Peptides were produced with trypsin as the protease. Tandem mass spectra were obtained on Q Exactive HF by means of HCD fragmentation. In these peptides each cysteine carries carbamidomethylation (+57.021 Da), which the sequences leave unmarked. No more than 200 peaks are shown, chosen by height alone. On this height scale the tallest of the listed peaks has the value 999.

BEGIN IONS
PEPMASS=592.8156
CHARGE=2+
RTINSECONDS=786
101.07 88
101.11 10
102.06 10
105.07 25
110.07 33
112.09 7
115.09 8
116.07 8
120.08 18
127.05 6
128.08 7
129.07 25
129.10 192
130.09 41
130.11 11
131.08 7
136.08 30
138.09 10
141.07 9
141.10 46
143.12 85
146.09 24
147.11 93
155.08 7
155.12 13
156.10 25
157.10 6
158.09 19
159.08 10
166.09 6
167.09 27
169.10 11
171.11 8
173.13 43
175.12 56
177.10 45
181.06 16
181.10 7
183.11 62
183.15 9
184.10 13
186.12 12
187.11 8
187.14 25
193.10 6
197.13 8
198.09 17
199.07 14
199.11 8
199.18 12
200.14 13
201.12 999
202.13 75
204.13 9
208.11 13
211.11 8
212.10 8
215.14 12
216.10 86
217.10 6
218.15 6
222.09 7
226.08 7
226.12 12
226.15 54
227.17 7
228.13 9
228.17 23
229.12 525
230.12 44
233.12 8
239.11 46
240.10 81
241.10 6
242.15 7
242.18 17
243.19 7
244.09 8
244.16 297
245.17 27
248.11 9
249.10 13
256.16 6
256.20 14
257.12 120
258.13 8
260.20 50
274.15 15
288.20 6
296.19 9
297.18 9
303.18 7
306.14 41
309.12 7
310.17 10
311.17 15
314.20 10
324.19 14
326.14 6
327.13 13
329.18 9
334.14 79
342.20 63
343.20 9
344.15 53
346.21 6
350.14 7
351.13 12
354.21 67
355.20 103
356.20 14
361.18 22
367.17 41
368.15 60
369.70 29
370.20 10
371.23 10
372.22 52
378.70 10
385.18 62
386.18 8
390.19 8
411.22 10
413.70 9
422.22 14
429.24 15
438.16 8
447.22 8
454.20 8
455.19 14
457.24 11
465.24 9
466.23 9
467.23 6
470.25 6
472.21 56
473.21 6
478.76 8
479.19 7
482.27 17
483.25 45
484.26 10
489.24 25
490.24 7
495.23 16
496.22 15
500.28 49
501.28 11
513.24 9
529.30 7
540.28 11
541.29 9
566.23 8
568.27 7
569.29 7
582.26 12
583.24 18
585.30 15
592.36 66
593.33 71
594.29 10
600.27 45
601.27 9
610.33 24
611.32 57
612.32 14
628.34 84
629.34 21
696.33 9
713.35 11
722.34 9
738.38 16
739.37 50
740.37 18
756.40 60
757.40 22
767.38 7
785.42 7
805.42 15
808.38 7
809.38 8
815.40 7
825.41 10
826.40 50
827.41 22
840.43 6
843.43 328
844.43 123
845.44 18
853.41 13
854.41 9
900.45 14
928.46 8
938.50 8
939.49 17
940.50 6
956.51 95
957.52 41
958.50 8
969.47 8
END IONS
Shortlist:
1. DLLSQQQQPK, firm, 99%
Mods: none
Molecular formula: C50H85N15O18
Calculated mass: 1183.6197 Da
Intensity explained: 67%
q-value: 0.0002
Observed mass: 1183.617 Da
Stretches of unproven order: D1-L2
Labelled peaks: 101.07 = Q immonium | 101.11 = K immonium | 129.10 = y1-H2O | 130.09 = y1-NH3 | 130.11 = y1-H2O 13C | 147.11 = y1 | 198.09 = internal-SQ-H2O | 199.18 = internal-LL-CO | 201.12 = a2 | 202.13 = a2 13C | 211.11 = b2-H2O | 216.10 = internal-SQ | 217.10 = internal-SQ 13C | 226.12 = internal-QP | 226.15 = y2-H2O | 227.17 = internal-LL | 229.12 = b2 | 230.12 = b2 13C | 244.16 = y2 | 245.17 = y2 13C | 257.12 = internal-QQ | 258.13 = internal-QQ 13C | 311.17 = internal-LSQ-H2O | 314.20 = a3 | 324.19 = b3-H2O | 326.14 = internal-SQQ-H2O | 329.18 = internal-LSQ | 342.20 = b3 | 343.20 = b3 13C | 344.15 = internal-SQQ | 354.21 = y3-H2O | 355.20 = y3-NH3 | 356.20 = y3-NH3 13C | 372.22 = y3 | 378.70 = y6^2+ | 385.18 = internal-QQQ | 386.18 = internal-QQQ 13C | 411.22 = b4-H2O | 413.70 = y7-NH3^2+ | 422.22 = y7^2+ | 429.24 = b4 | 457.24 = internal-LSQQ | 472.21 = internal-SQQQ | 473.21 = internal-SQQQ 13C | 478.76 = y8^2+ | 482.27 = y4-H2O | 483.25 = y4-NH3 | 484.26 = y4-NH3 13C | 500.28 = y4 | 501.28 = y4 13C | 513.24 = internal-QQQQ | 611.32 = y5-NH3 | 612.32 = y5-NH3 13C | 628.34 = y5 | 629.34 = y5 13C | 739.37 = y6-NH3 | 740.37 = y6-NH3 13C | 756.40 = y6 | 757.40 = y6 13C | 825.41 = y7-H2O | 826.40 = y7-NH3 | 827.41 = y7-NH3 13C | 843.43 = y7 | 844.43 = y7 13C | 845.44 = y7 13C2 | 938.50 = y8-H2O | 939.49 = y8-NH3 | 940.50 = y8-NH3 13C | 956.51 = y8 | 957.52 = y8 13C